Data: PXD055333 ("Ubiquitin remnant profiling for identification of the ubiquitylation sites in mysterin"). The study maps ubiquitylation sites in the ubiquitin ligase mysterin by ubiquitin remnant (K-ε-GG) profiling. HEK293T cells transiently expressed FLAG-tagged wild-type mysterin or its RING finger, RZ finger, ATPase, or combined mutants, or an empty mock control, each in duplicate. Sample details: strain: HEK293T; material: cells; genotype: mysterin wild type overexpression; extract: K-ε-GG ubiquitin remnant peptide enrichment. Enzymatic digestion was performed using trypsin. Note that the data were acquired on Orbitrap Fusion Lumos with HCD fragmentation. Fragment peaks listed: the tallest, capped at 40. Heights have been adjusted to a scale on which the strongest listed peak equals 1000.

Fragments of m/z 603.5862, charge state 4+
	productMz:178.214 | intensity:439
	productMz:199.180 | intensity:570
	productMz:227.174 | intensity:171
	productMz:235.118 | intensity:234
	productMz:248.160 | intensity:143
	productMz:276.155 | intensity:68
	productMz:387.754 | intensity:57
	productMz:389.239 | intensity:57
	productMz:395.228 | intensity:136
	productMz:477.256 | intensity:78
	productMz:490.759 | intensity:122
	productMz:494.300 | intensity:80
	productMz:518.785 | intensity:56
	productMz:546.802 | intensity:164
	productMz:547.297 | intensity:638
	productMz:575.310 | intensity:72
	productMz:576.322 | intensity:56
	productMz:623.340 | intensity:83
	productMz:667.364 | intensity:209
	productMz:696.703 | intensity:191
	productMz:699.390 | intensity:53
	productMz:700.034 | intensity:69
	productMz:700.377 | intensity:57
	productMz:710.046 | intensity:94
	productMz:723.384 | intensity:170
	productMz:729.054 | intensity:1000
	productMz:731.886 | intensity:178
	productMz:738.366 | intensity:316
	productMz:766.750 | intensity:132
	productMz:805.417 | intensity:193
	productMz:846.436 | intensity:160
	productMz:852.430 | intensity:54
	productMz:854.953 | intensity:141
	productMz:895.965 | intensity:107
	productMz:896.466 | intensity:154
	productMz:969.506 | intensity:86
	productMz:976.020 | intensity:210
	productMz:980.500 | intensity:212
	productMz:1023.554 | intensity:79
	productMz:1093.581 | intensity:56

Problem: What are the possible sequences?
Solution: LLPHK[GG]VFEGNRPTNSIVFTK
Probability: 0.99

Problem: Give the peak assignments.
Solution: y2 = 248.160, y3 = 395.228, y4 = 494.300, y12++ = 667.364, y13++ = 731.886, y14++ = 805.417, y15++ = 854.953, y16++ = 976.020, y17+++ = 696.703, y18+++ = 729.054, y19+++ = 766.750, y19++++ = 575.310, b2 = 227.174, y15-NH3++ = 846.436, a2 = 199.180, internal PH = 235.118, internal PHK[GG] = 477.256, internal PHK[GG]V = 576.322, internal PHK[GG]VFE = 852.430